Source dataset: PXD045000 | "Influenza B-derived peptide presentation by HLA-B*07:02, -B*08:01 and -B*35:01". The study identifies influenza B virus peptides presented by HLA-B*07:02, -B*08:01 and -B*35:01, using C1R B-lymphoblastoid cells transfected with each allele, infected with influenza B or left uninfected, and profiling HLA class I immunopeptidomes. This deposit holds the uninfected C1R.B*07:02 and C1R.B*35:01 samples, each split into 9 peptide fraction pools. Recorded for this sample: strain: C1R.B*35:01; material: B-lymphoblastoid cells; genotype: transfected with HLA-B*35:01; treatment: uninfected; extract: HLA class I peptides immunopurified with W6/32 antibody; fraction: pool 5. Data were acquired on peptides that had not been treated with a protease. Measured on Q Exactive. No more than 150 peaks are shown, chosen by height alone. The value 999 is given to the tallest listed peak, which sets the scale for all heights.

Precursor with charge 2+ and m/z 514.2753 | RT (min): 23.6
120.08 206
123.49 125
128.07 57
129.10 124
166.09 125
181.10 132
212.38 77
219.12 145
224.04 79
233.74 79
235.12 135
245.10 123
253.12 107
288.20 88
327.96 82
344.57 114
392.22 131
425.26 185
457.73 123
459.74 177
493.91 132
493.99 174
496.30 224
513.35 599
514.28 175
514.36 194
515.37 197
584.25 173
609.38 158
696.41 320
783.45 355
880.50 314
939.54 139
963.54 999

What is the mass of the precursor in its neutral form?
The calculation (m/z − 1.00728) × 2 returns 1026.536 Da.

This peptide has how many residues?
The peptide has 9 residues.

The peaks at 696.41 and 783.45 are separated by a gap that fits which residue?
The separation is 87.04, consistent with serine (S) at residue mass 87.03.

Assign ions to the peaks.
y2	288.20
y3	425.26
y4	496.30
y5	609.38
y6	696.41
y7	783.45
y7²⁺	392.22
y8	880.50
b2	245.10
b2-CH4SO	181.10

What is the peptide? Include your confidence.
M[Oxidation]PSSLAHRI 99%

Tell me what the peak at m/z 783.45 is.
You are looking at y7 at m/z 783.45, which corresponds to the last 7 residues (SSLAHRI), charge 1+.

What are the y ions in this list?
y2, y3, y4, y5, y6, y7 and y8.